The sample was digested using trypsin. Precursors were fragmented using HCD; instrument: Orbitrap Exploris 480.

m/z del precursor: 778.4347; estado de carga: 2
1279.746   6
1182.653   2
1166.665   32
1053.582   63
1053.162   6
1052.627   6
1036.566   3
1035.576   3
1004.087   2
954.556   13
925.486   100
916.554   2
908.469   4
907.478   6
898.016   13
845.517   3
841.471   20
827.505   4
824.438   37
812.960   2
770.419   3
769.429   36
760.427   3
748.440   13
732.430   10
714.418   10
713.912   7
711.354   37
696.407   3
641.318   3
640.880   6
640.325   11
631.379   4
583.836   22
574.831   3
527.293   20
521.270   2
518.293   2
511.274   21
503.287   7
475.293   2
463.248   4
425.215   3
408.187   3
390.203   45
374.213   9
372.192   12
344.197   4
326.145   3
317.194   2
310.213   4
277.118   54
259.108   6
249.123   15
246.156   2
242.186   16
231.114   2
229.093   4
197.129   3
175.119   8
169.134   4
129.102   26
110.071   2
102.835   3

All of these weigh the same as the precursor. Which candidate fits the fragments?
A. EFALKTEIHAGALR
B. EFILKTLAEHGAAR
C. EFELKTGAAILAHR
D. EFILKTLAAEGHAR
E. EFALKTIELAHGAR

Answer: B
b and y ion matches: 4 for A, 23 for B, 4 for C, 20 for D and 6 for E.

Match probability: 0.99
Assigned peaks: [(175.119, "y(1) +R"), (246.156, "y(2) +A"), (317.194, "y(3) +A"), (374.213, "y(4) +G"), (511.274, "y(5) +H"), (711.354, "y(7) +AE"), (824.438, "y(8) +L"), (925.486, "y(9) +T"), (463.248, "y(9) 2+"), (1053.582, "y(10) +K"), (527.293, "y(10) 2+"), (1166.665, "y(11) +L"), (583.836, "y(11) 2+"), (1279.746, "y(12) +I"), (713.912, "y(13) 2+ +F"), (277.118, "b(2) +EF"), (390.203, "b(3) +I"), (503.287, "b(4) +L"), (631.379, "b(5) +K"), (732.430, "b(6) +T"), (845.517, "b(7) +L"), (916.554, "b(8) +A"), (1182.653, "b(10) +EH"), (907.478, "y(9)-H2O"), (1035.576, "y(10)-H2O"), (518.293, "y(10)-H2O 2+"), (574.831, "y(11)-H2O 2+"), (259.108, "b(2)-H2O"), (372.192, "b(3)-H2O"), (714.418, "b(6)-H2O"), (827.505, "b(7)-H2O"), (249.123, "a(2)"), (475.293, "a(4)"), (769.429, "p-H2O 2+"), (242.186, "internal LK"), (110.071, "imm. H")]